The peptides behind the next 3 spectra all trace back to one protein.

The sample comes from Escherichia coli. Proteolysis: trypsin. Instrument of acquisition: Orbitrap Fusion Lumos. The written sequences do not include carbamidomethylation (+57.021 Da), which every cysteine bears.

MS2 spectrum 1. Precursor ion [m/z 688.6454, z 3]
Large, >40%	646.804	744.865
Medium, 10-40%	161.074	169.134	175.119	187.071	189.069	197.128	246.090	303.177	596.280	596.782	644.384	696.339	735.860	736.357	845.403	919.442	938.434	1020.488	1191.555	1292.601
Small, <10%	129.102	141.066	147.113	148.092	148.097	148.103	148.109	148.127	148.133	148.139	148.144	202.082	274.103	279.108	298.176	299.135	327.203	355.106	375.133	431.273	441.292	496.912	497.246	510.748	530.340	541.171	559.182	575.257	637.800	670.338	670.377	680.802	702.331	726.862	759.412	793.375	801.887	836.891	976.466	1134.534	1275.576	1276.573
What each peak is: y1 +R = 175.119, y2 +Q = 303.177, y3 +K = 431.273, y4 +V = 530.340, y5 +N = 644.384, y6 +D = 759.412, y7 +C = 919.442, y8 +T = 1020.488, y8++ = 510.748, y9 +N = 1134.534, y10 +G = 1191.555, y10++ = 596.280, y11 +T = 1292.601, y11++ = 646.804, y12++ +V = 696.339, y13++ +P = 744.865, y14++ +N = 801.887, y15++ +S = 845.403, y17++ +GE = 938.434, b2 +GM = 189.069, b3 +G = 246.090, b4 +E = 375.133, y11-NH3 = 1275.576, y11-H2O++ = 637.800, y13-H2O++ = 735.860, y13-NH3++ = 736.357, y14-NH3++ = 793.375, y15-NH3++ = 836.891, b6-NH3 = 559.182, a2 = 161.074, int(PV-CO) = 169.134, int(GE) = 187.071, int(PV) = 197.128, int(SN) = 202.082, int(GES) = 274.103, int(PVT) = 298.176, int(SNP) = 299.135, y10++ isotope = 596.782, y11-NH3 isotope = 1276.573
Suggested sequence: GMGESNPVTGNTCDNVKQR
ID confidence: 99%

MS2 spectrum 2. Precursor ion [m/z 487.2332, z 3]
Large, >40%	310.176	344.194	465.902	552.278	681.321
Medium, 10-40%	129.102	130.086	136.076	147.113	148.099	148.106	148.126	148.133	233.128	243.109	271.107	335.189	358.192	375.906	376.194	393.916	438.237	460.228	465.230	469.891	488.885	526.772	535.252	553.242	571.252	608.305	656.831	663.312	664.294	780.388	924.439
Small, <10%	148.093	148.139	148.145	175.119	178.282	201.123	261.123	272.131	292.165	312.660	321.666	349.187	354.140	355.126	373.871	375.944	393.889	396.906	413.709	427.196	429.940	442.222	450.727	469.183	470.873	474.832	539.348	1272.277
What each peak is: y1 +K = 147.113, y2 +Y = 310.176, y4 +GA = 438.237, y5 +N = 552.278, y6 +E = 681.321, y7 +V = 780.388, y9 +GS = 924.439, y10++ +K = 526.772, y11++ +Y = 608.305, y12++ +P = 656.831, y1-H2O = 129.102, y1-NH3 = 130.086, y2-H2O = 292.165, y5-NH3 = 535.252, y6-H2O = 663.312, y6-NH3 = 664.294, prec-CH4SO+++ = 465.902, int(PY-CO) = 233.128, int(NGA) = 243.109, int(PY) = 261.123, int(YKG) = 349.187, imm(Y) = 136.076
Suggested sequence: M(+15.99)PYKGSVENGAYK
ID confidence: 99%

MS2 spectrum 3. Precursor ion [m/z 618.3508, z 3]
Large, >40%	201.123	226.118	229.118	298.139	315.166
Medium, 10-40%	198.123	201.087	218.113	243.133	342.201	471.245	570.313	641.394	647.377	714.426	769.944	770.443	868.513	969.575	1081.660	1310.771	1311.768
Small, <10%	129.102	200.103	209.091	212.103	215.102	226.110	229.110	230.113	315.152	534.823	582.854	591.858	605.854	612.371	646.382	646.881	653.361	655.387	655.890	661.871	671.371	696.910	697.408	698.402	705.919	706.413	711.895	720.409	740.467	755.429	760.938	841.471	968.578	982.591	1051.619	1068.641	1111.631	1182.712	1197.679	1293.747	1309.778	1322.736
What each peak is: y2 +QA = 218.113, y3 +P = 315.166, b2 +VE = 229.118, b3 +I = 342.201, b4 +E = 471.245, b5 +V = 570.313, b6 +K = 698.402, b7 +G = 755.429, b8 +I = 868.513, b10 +KD = 1111.631, b11++ +V = 605.854, b12 +V = 1309.778, b12++ = 655.387, b13++ +T = 705.919, b14++ +Q = 769.944, y2-H2O = 200.103, y2-NH3 = 201.087, y3-NH3 = 298.139, b12-H2O++ = 646.382, b12-NH3++ = 646.881, b13-H2O++ = 696.910, b14-H2O++ = 760.938, a2 = 201.123, int(QP-CO) = 198.123, int(TQ-H2O) = 212.103, int(DV) = 215.102, int(QP) = 226.118, int(TQ) = 230.113, int(EI) = 243.133, b12++ isotope = 655.890, b13-H2O++ isotope = 697.408, b14++ isotope = 770.443
Suggested sequence: VEIEVKGIKDVVTQPQA
ID confidence: 99%

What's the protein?
Outer membrane protein A (ompA, P0A911).

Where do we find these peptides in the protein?
MPYKGSVENGAYK (82-94), GMGESNPVTGNTCDNVKQR (299-317), VEIEVKGIKDVVTQPQA (330-346).

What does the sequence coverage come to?
Of the 346 residues in the protein, the peptides cover 49, or 14%.